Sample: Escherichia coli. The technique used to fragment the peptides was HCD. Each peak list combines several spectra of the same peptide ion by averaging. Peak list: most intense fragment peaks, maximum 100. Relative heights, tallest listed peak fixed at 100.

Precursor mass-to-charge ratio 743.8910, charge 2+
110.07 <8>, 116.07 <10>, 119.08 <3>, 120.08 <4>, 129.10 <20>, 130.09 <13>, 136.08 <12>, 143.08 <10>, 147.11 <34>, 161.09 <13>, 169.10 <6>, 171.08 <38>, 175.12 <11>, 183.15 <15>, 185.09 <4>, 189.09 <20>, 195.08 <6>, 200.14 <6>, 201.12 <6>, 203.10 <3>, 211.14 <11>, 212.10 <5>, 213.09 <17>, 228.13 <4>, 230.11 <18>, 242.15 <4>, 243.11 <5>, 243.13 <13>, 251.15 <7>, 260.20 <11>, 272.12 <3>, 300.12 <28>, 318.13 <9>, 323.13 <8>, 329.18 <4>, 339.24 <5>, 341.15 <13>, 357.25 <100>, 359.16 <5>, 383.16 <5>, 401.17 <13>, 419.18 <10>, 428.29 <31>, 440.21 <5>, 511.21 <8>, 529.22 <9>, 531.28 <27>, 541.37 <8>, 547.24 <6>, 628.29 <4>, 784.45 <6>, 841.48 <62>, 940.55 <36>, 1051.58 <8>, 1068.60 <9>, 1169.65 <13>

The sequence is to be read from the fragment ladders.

The precursor appears at m/z 743.8910 with charge 2+; its neutral mass is 1485.767 Da.

Series: y; read from: C-terminus; start: water plus a proton (19.018):
y1 147.11: +128.09 = K
y2 260.20: +113.09 = L/I
y3 357.25: +97.05 = P
y4 428.29: +71.04 = A
y5 541.37: +113.08 = L/I
y7 784.45: +243.08 = a gap that fits D + Q, or E + N (order open)
y8 841.48: +57.03 = G
y9 940.55: +99.07 = V
y10 1068.60: +128.05 = Q
y11 1169.65: +101.05 = T
From: last y ion; to: whole peptide (MH+); difference: 317.12 = a gap that fits M + W (order open)

b series (read from the N-terminus; start 1.007, a proton):
b2 189.09: +188.08 = a gap that fits S + T (order open)
b3 318.13: +129.04 = E
b4 419.18: +101.05 = T
b5 547.24: +128.06 = Q

Sequence with mass gaps: [188.08 Da]ETQVG[243.08 Da]LAPLK. I and L are not distinguished.

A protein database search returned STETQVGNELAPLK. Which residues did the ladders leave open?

The gap of 188.08 is ST, calculated 188.080.
The gap of 243.08 is NE, calculated 243.086.
Whole peptide: calculated 1485.767 Da, measured 1485.767.

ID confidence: almost certain, 99%
Fragment ions: y1-H2O+ = 129.10; y1-NH3+ = 130.09; y1+ = 147.11; a2+ = 161.09; internal-AP = 169.10; b2-H2O+ = 171.08; internal-PL-CO = 183.15; b2+ = 189.09; internal-QV-CO = 200.14; internal-PL = 211.14; internal-TQ-H2O = 212.10; internal-QV = 228.13; internal-TQ = 230.11; internal-EL = 243.13; y2+ = 260.20; b3-H2O+ = 300.12; b3+ = 318.13; internal-TQV = 329.18; y3-H2O+ = 339.24; internal-ETQ-H2O = 341.15; y3+ = 357.25; internal-ETQ = 359.16; b4-H2O+ = 401.17; b4+ = 419.18; y4+ = 428.29; b5-H2O+ = 529.22; y5+ = 541.37; b5+ = 547.24; b6-H2O+ = 628.29; y7+ = 784.45; y8+ = 841.48; y9+ = 940.55; y10-NH3+ = 1051.58; y10+ = 1068.60; y11+ = 1169.65